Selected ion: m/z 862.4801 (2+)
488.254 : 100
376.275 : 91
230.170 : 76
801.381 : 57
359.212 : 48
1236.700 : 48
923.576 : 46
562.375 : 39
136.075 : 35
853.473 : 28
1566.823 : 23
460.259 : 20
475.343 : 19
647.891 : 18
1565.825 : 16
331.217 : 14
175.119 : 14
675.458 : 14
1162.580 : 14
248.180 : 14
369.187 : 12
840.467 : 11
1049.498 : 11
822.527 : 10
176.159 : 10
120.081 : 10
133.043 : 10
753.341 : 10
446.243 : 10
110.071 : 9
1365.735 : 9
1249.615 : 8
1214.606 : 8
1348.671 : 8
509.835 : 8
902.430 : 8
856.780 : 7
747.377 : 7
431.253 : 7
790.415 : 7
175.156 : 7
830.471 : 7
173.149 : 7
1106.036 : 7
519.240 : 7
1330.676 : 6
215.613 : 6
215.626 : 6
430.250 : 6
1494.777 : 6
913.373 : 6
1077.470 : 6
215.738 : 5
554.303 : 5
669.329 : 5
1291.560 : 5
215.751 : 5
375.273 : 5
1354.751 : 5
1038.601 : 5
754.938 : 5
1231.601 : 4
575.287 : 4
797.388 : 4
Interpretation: (+229.16)-EEPTDTFLSVK(+229.16) [firm]
Monoisotopic mass: 1722.9446 Da | Matched intensity: 66% | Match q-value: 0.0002 | Species: Oceanidesulfovibrio marinus
Annotated peaks: 120.08 -> immonium F | 230.17 -> cleaved tag | 331.22 -> a1 | 359.21 -> b1 | 376.28 -> y1 | 460.26 -> a2 | 475.34 -> y2 | 488.25 -> b2 | 562.38 -> y3 | 675.46 -> y4 | 801.38 -> b5 | 822.53 -> y5 | 853.47 -> precursor-18^2 | 902.43 -> b6 | 923.58 -> y6 | 1038.60 -> y7 | 1049.50 -> b7 | 1162.58 -> b8 | 1231.60 -> b9-18 | 1236.70 -> y9 | 1249.62 -> b9 | 1330.68 -> b10-18 | 1348.67 -> b10 | 1365.74 -> y10

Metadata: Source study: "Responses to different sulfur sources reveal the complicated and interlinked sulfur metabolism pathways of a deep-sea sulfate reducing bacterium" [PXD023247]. Sample origin: Oceanidesulfovibrio marinus. Sample conditions: run type: fraction series; strain: CS1; material: cells. Cleaved with trypsin. Fragmentation: HCD; instrument: Q Exactive Plus.